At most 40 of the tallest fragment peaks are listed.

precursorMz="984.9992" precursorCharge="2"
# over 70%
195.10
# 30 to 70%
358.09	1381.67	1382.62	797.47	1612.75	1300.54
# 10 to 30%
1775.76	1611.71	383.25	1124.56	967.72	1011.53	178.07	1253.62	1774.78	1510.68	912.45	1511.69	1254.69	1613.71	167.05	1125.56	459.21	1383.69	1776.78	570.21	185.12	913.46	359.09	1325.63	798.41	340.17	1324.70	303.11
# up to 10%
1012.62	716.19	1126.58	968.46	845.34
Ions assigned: 167.05 a2 or y1-H2O, 185.12 y1, 195.10 b2, 340.17 b3-H2O, 358.09 b3, 359.09 b3 iso1, 383.25 y3, 459.21 b4, 570.21 b5-H2O, 716.19 b7, 797.47 y7, 798.41 y7 iso1, 845.34 b8, 912.45 y8, 913.46 y8 iso1, 1011.53 y9, 1012.62 y9 iso1, 1124.56 y10, 1125.56 y10 iso1, 1253.62 y11, 1254.69 y11 iso1, 1324.70 y12, 1381.67 y13, 1382.62 y13 iso1, 1510.68 y14, 1511.69 y14 iso1, 1611.71 y15, 1774.78 y16, 1775.76 y16 iso1
Candidate peptides:
1) GHYTEGAELVDSVLDVVR(+10) | 0.99
Modifications: a heavy SILAC label on R18; Theoretical neutral mass: 1967.9828 Da; Explained intensity: 77%; Precursor neutral mass: 1967.984 Da

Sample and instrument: In terms of species, the sample is from Homo sapiens. Spectrometer: Orbitrap Fusion. Fragment tolerance: 0.5 m/z.